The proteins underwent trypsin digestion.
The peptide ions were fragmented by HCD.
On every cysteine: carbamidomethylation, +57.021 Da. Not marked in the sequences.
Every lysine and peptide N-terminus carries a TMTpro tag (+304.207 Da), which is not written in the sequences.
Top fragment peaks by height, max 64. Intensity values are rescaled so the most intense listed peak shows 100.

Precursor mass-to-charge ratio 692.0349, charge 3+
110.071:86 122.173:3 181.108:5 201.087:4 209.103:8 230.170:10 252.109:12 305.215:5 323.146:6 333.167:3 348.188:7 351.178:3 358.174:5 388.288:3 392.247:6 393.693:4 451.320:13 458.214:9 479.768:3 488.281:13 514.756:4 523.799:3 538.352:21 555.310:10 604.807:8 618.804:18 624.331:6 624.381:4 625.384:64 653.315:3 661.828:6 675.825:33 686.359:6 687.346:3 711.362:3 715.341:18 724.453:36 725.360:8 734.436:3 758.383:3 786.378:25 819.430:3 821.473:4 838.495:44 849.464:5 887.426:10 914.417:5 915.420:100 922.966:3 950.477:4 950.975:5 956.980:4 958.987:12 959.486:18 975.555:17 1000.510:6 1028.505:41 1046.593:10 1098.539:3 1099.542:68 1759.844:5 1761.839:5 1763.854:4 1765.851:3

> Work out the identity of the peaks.
110.07 = H immonium, 181.11 = int(AH-CO), 201.09 = int(AE), 209.10 = int(AH), 252.11 = int(HN), 305.22 = cleaved tag, 323.15 = int(AHN), 351.18 = int(HNV), 392.25 = b1+, 451.32 = y1+, 479.77 = y6-NH3++, 488.28 = y6++, 523.80 = y7++, 538.35 = y2+, 555.31 = b2+, 618.80 = b8++, 625.38 = y3+, 675.83 = b9++, 686.36 = parent-NH3+++, 687.35 = a3+, 715.34 = b3+, 724.45 = y4+, 725.36 = b10++, 758.38 = a4+, 786.38 = b4+, 821.47 = y5-NH3+, 838.50 = y5+, 887.43 = a5+, 915.42 = b5+, 975.56 = y6+, 1000.51 = a6+, 1028.51 = b6+, 1046.59 = y7+, 1099.54 = b7+

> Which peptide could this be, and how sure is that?
SYCAEIAHNVSSK (0.99)

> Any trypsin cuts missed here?
Zero.

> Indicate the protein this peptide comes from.
Large ribosomal subunit protein eL32 (Rpl32, P62911, Mus musculus), residues 94 to 106.

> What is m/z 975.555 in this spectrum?
The peak at m/z 975.555 is y6+: the last 6 residues (HNVSSK), charge 1+.